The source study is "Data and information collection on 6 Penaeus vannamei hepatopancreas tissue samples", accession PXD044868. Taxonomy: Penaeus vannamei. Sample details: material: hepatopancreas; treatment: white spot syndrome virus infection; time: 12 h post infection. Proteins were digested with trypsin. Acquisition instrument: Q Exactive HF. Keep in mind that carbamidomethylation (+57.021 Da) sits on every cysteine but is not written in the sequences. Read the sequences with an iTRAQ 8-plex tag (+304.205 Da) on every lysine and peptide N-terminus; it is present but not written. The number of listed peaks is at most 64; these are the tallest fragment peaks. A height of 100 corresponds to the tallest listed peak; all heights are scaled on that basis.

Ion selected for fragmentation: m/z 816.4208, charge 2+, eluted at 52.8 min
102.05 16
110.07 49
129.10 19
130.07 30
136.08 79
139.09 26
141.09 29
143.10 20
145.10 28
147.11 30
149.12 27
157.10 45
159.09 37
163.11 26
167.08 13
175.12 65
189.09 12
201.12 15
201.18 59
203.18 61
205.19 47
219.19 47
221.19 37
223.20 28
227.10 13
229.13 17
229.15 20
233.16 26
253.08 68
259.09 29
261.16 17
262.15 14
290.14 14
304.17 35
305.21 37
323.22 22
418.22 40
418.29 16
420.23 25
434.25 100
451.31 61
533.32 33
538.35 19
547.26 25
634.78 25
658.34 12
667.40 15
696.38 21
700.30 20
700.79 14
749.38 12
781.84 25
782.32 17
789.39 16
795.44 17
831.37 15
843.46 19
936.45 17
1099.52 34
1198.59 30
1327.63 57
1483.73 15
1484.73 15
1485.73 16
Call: EVYFLEEGWR (prob. 99%)
Elemental formula: C70[13C]7H110N17[15N]O21 | Backbone bonds with an ion: 7 of 9 | Measured neutral mass: 1630.827 Da | Specificity: one end was not made by the enzyme | Order taken from the database: L5-E6, G8-W9
Matched peaks: 434.25 b1+; 136.08 immonium Y; 175.12 y1+; 418.22 y3+; 159.09 immonium W; 1099.52 y8+; 533.32 b2+; 1198.59 y9+; 547.26 y4+; 696.38 b3+; 843.46 b4+; 936.45 y7+; 789.39 y6+; 102.05 immonium E